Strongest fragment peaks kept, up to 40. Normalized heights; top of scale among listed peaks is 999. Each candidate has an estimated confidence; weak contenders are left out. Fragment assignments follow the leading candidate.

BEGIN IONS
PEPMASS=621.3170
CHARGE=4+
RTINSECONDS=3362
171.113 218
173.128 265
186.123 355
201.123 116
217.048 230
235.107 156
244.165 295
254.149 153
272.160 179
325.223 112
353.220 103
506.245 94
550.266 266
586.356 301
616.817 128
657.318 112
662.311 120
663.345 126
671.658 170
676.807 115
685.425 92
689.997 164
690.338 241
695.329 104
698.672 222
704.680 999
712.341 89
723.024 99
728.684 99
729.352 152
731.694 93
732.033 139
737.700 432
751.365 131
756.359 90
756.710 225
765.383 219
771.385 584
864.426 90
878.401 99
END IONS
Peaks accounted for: b2 (171.113), int. TV-CO (173.128), int. TV (201.123), y2 (244.165), b3-H2O (254.149), b3 (272.160), b4-H2O (353.220), y6 (586.356), prec-H2O^4+ (616.817), y20^3+ (671.658), b13^2+ (676.807), y7 (685.425), y21^3+ (704.680), y22^3+ (737.700), y23^3+ (771.385), y18^2+ (878.401)
Suggested sequence: GLTVVTRSPDSSNVASSTVGTALPK + a calcium ion in place of two protons (+37.947 Da) (site open)
Estimated confidence: 40%
Neutral mass: 2481.239 Da

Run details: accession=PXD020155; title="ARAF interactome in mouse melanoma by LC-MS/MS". The biological source of the sample is Mus musculus. NP40 lysis; anti-ARAF immunoprecipitation with protein-A magnetic beads; on-bead trypsin/LysC digestion; C18 StageTip desalting; nanoLC on a 50 cm C18 column; Q Exactive HF-X, data-dependent top-20 HCD, label-free. Sample details: strain: NRAS-mutated mouse melanoma cells; material: cultured melanoma cells; medium: HAM F-12 with 10% fetal bovine serum; extract: anti-ARAF immunoprecipitation, on-bead tryptic digest. Proteolysis was carried out with trypsin. Fragmentation was carried out by HCD, with Q Exactive HF-X as the instrument.